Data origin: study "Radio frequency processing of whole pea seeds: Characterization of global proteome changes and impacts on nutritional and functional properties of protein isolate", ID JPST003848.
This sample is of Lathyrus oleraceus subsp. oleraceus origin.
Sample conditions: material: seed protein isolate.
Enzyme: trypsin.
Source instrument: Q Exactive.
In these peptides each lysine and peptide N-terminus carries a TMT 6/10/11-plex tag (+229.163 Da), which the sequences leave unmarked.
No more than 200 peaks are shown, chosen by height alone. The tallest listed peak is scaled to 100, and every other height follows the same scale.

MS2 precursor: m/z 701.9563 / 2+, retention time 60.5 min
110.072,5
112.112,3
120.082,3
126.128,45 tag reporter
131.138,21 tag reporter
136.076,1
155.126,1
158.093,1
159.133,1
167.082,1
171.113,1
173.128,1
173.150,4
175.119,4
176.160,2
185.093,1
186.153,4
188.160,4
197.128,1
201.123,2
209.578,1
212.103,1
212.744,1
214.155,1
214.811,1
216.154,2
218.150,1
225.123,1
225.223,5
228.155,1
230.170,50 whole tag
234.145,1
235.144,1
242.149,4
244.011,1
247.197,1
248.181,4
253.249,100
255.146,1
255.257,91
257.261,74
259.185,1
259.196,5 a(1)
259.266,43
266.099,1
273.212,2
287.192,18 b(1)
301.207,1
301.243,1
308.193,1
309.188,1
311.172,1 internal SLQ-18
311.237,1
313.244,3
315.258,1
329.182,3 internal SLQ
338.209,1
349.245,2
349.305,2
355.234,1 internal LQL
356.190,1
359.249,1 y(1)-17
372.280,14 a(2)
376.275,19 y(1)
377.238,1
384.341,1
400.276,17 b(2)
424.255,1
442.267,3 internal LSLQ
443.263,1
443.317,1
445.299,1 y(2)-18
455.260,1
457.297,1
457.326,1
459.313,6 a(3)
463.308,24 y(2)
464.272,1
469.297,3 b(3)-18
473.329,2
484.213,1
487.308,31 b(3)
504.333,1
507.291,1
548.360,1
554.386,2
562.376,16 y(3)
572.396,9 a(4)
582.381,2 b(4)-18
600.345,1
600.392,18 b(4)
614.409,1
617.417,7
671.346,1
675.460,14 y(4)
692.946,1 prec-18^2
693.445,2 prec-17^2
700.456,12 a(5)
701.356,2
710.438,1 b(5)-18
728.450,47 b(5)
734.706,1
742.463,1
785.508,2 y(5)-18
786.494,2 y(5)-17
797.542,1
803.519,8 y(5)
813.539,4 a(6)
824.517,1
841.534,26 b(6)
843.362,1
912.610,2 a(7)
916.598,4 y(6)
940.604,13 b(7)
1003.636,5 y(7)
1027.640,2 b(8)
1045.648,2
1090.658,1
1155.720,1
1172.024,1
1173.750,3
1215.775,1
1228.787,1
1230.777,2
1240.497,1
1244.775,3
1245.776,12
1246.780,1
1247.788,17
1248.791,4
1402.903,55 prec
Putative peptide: GLSLQLVSK - 0.99
Calculated mass: 1401.8961 Da | Precursor mass error: +1.4 ppm | Matched intensity: 52% | Species: Pisum sativum | Observed mass: 1401.898 Da